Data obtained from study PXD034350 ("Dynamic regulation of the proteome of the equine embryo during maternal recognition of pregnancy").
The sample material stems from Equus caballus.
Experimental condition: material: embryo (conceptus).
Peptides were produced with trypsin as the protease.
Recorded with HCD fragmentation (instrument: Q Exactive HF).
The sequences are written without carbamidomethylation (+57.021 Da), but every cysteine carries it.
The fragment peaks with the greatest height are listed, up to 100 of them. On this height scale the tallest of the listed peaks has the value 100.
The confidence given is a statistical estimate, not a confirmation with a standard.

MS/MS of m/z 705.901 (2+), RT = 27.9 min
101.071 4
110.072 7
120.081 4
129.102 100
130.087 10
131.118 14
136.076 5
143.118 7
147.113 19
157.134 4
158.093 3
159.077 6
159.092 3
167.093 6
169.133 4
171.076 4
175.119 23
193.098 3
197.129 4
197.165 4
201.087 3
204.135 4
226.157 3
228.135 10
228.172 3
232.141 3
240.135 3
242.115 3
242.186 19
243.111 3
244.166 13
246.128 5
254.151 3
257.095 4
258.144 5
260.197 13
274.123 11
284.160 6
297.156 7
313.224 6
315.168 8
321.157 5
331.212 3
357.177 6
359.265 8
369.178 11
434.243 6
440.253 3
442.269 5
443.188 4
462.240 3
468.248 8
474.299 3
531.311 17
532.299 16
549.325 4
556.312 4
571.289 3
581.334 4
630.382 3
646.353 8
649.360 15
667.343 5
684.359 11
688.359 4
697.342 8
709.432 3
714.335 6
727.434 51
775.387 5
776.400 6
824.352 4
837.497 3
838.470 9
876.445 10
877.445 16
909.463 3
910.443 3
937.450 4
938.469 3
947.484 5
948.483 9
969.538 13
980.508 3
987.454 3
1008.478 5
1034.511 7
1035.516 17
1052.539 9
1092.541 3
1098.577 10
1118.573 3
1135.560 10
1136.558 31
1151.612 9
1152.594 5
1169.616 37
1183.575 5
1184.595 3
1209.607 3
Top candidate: LKAENQPVGDVLK
Confidence: secure
PTMs: none
Elemental formula: C62H107N17O20
Calculated mass: 1409.7878 Da
Bonds covered: 11 of 12
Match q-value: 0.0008
Measured neutral mass: 1409.787 Da
Order taken from the database: G9-D10
Peak assignments: immonium Q at 101.071 | y1-H2O at 129.102 | y1-NH3 at 130.087 | y1 at 147.113 | b2 at 242.186 | internal-PVG at 254.151 | y2 at 260.197 | b3 at 313.224 | y3 at 359.265 | internal-PVGD at 369.178 | b4 at 442.269 | internal-AENQ at 443.188 | internal-PVGDV at 468.248 | y5 at 531.311 | b5 at 556.312 | internal-PVGDVL at 581.334 | y6 at 630.382 | y12 2+ at 649.360 | b6-NH3 at 667.343 | y7 at 727.434 | y8-NH3 at 838.470 | y9 at 969.538 | b10-NH3 at 1035.516 | b10 at 1052.539 | y10 at 1098.577 | b11 at 1151.612 | y11-NH3 at 1152.594 | y11 at 1169.616